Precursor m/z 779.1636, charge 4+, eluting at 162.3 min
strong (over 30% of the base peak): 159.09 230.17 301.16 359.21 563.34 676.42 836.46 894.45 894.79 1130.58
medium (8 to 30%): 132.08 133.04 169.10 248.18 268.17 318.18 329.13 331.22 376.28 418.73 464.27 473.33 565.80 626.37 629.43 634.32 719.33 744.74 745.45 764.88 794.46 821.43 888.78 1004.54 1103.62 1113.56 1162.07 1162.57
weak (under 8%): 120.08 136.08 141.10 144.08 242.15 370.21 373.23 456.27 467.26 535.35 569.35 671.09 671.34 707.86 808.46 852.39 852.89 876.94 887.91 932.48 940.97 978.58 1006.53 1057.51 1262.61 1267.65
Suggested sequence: [TMT6plex]-FSVIC[Carbamidomethyl]PAVLQQLNFHPC[Carbamidomethyl]EDRPK[TMT6plex]
Confidence: 99%
Modifications: a TMT 6/10/11-plex tag on the N-terminus, carbamidomethylation on C5, carbamidomethylation on C17 and a TMT 6/10/11-plex tag on K22
Elemental formula: C134[13C]8H223N35[15N]2O37S2
Mass error: -3.3 ppm
Backbone bonds with an ion: 14 of 21
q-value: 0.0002
Protein: Metal cation symporter ZIP8 (SLC39A8, Q9C0K1)
Protein positions: 97-118
Order not shown by the fragments: F1-S2, P6-A7, L9-Q11, P16-D19
Labelled peaks: 120.08 F immonium; 133.04 C(cam) immonium; 230.17 cleaved tag; 268.17 internal PAV; 329.13 internal C[Carbamidomethyl]PA; 370.21 internal LQQ; 376.28 y1; 464.27 b2; 473.33 y2; 535.35 a3; 563.34 b3; 565.80 y7^2; 629.43 y3; 634.32 y8^2; 676.42 b4; 707.86 y9^2; 764.88 y10^2; 808.46 a5; 821.43 y11^2; 836.46 b5; 876.94 y12-NH3^2; 940.97 y13-NH3^2; 1004.54 b7; 1103.62 b8; 1113.56 y7-NH3; 1130.58 y7; 1267.65 y8

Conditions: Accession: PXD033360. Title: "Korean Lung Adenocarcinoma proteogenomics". Species of origin: Homo sapiens. Sample conditions: material: lung tissue; clinical group: never-smoker lung adenocarcinoma without EGFR or ALK alteration; extract: tryptic peptides, high-pH reversed-phase fraction, global proteome; fraction: 24. Proteins were digested with trypsin. The peptide ions were fragmented by HCD; the mass spectrometer was Q Exactive.